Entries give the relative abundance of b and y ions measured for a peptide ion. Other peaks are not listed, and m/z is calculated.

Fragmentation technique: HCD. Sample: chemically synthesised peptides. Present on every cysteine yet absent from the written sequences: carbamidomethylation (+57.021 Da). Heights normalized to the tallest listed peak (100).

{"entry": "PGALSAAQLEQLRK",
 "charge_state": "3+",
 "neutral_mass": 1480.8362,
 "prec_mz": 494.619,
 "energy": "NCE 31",
 "msms": [[147.11,8,"y1"],[155.08,29,"b2"],[226.12,32,"b3"],[272.68,3,"y4 2+"],[303.21,8,"y2"],[337.20,6,"y5 2+"],[339.20,16,"b4"],[393.75,14,"y6 2+"],[416.30,10,"y3"],[426.23,12,"b5"],[457.77,6,"y7 2+"],[493.29,13,"y8 2+"],[497.27,33,"b6"],[528.81,13,"y9 2+"],[544.36,35,"y4"],[568.31,22,"b7"],[572.33,49,"y10 2+"],[628.87,29,"y11 2+"],[664.39,28,"y12 2+"],[668.37,4,"b13 2+"],[673.40,62,"y5"],[692.90,100,"y13 2+"],[696.37,25,"b8"],[786.48,50,"y6"],[809.45,4,"b9"],[914.54,16,"y7"],[985.58,12,"y8"],[1056.62,5,"y9"],[1143.65,7,"y10"]]}

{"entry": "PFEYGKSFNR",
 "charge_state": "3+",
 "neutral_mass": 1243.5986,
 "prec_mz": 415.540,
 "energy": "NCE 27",
 "msms": [[175.12,6,"y1"],[218.62,1,"y3 2+"],[245.13,16,"b2"],[262.13,3,"y4 2+"],[289.16,12,"y2"],[326.18,6,"y5 2+"],[354.69,10,"y6 2+"],[361.68,1,"b6 2+"],[374.17,16,"b3"],[405.20,2,"b7 2+"],[436.22,76,"y7 2+"],[436.23,76,"y3"],[478.73,1,"b8 2+"],[500.75,33,"y8 2+"],[523.26,82,"y4"],[535.75,1,"b9 2+"],[537.23,4,"b4"],[574.28,100,"y9 2+"],[594.26,3,"b5"],[651.36,7,"y5"],[708.38,25,"y6"],[722.35,2,"b6"],[871.44,19,"y7"],[1000.48,2,"y8"]]}

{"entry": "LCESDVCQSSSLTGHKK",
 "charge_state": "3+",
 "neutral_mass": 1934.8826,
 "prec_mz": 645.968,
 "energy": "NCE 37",
 "msms": [[147.11,22,"y1"],[274.12,56,"b2"],[275.21,28,"y2"],[403.16,8,"b3"],[412.27,17,"y3"],[469.29,38,"y4"],[570.34,47,"y5"],[605.22,27,"b5"],[616.81,30,"y11 2+"],[666.34,19,"y12 2+"],[683.42,21,"y6"],[704.29,19,"b6"],[723.85,13,"y13 2+"],[767.37,24,"y14 2+"],[770.45,39,"y7"],[831.89,18,"y15 2+"],[857.48,56,"y8"],[911.91,18,"y16 2+"],[944.52,100,"y9"],[1072.57,38,"y10"],[1232.61,54,"y11"],[1331.67,5,"y12"]]}

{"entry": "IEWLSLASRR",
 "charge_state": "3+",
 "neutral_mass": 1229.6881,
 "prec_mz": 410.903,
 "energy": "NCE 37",
 "msms": [[175.12,100,"y1"],[209.63,1,"y3 2+"],[243.13,22,"b2"],[245.15,6,"y4 2+"],[301.69,13,"y5 2+"],[331.22,4,"y2"],[345.21,47,"y6 2+"],[401.75,64,"y7 2+"],[418.25,9,"y3"],[489.29,22,"y4"],[494.79,78,"y8 2+"],[559.31,45,"y9 2+"],[602.37,11,"y5"],[689.41,48,"y6"],[802.49,17,"y7"]]}

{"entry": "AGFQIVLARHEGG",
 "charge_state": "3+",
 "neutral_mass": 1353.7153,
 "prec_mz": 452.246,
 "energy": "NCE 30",
 "msms": [[129.07,28,"b2"],[133.06,6,"y2"],[262.10,4,"y3"],[276.13,55,"b3"],[313.65,3,"y6 2+"],[370.20,25,"y7 2+"],[399.16,12,"y4"],[404.19,6,"b4"],[419.73,35,"y8 2+"],[476.27,50,"y9 2+"],[517.28,3,"b5"],[540.30,35,"y10 2+"],[555.26,16,"y5"],[613.84,16,"y11 2+"],[626.30,59,"y6"],[642.35,41,"y12 2+"],[739.38,100,"y7"],[838.45,91,"y8"],[951.54,40,"y9"],[1079.60,3,"y10"]]}

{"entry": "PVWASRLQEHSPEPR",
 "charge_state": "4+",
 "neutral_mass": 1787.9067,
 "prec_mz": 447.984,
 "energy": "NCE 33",
 "msms": [[175.12,12,"y1"],[197.13,25,"b2"],[249.64,27,"y4 2+"],[272.17,100,"y2"],[293.15,8,"y5 2+"],[361.68,4,"y6 2+"],[383.21,4,"b3"],[401.21,7,"y3"],[402.21,13,"b10 3+"],[431.22,2,"b11 3+"],[454.24,2,"b4"],[463.57,6,"b12 3+"],[469.58,3,"y12 3+"],[469.76,3,"b8 2+"],[498.27,79,"y4"],[531.60,22,"y13 3+"],[534.29,15,"b9 2+"],[564.63,7,"y14 3+"],[585.30,30,"y5"],[602.81,3,"b10 2+"],[668.34,16,"y11 2+"],[694.86,16,"b12 2+"],[703.86,50,"y12 2+"],[722.36,7,"y6"],[796.90,18,"y13 2+"],[1067.56,9,"b9"]]}

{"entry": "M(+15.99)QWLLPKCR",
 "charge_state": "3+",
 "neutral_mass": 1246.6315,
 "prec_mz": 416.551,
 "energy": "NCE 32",
 "msms": [[175.12,13,"y1"],[232.13,1,"y3 2+"],[276.10,8,"b2"],[280.65,46,"y4 2+"],[335.15,18,"y2"],[337.19,9,"y5 2+"],[393.74,6,"y6 2+"],[462.18,11,"b3"],[463.24,22,"y3"],[486.78,4,"y7 2+"],[550.81,1,"y8 2+"],[560.30,100,"y4"],[575.26,3,"b4"],[673.38,15,"y5"],[786.47,7,"y6"]]}